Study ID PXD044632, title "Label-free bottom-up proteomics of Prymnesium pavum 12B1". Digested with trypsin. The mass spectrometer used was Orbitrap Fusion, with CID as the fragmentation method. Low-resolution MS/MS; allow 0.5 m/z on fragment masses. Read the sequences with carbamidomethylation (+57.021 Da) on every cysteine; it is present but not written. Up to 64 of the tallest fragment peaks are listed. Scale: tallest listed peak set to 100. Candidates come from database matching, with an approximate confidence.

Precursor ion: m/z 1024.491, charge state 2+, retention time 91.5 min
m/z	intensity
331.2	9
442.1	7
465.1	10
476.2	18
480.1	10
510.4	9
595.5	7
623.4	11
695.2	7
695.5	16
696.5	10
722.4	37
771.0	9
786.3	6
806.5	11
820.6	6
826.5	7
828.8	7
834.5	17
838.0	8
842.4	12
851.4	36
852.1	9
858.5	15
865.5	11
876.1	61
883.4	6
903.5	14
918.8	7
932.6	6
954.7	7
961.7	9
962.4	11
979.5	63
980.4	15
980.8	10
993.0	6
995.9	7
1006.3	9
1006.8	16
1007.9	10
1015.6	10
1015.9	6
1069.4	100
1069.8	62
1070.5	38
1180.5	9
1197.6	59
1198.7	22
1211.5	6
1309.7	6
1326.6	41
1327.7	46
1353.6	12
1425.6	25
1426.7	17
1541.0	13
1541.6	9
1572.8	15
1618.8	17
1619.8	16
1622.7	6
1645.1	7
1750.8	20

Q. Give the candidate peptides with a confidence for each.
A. LYQAFVEQPNYSQAFSR, 99%

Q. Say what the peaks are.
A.
| m/z | ion |
|---|---|
| 476.2 | b4+ |
| 480.1 | y4+ |
| 595.5 | a5+ |
| 623.4 | b5+ |
| 695.5 | y6+ |
| 722.4 | b6+ |
| 834.5 | b7-NH3+ |
| 851.4 | b7+ |
| 858.5 | y7+ |
| 962.4 | b8-NH3+ |
| 979.5 | b8+ |
| 980.4 | b8+ isotope |
| 1015.6 | precursor-H2O++ |
| 1069.4 | y9+ |
| 1180.5 | y10-NH3+ |
| 1197.6 | y10+ |
| 1198.7 | y10+ isotope |
| 1309.7 | y11-NH3+ |
| 1326.6 | y11+ |
| 1353.6 | b11+ |
| 1425.6 | y12+ |
| 1426.7 | y12+ isotope |
| 1572.8 | y13+ |
| 1622.7 | b14-NH3+ |

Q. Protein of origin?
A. Auxin efflux carrier (AB1Y20_009525, A0AB34K0J7), residues 256 to 272.